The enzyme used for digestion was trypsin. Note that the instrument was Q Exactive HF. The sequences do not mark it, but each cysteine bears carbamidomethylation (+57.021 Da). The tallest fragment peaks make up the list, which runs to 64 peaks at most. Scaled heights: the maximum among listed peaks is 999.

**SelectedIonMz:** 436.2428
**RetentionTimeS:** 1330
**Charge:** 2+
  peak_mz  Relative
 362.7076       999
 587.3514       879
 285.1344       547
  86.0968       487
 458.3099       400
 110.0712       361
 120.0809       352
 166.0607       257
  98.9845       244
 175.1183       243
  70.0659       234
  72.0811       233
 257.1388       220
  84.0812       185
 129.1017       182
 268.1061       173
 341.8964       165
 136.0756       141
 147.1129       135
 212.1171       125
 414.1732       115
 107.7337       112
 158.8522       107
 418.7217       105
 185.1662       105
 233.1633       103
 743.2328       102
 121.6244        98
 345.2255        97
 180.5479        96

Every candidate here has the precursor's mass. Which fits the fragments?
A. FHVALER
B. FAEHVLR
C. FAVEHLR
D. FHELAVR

The answer is D.

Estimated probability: 0.99
Ion assignments: y6++ at 362.7076, y5 at 587.3514, b2 at 285.1344, immonium L/I at 86.0968, y4 at 458.3099, immonium H at 110.0712, immonium F at 120.0809, y1 at 175.1183, immonium V at 72.0811, a2 at 257.1388, b3 at 414.1732, y3 at 345.2255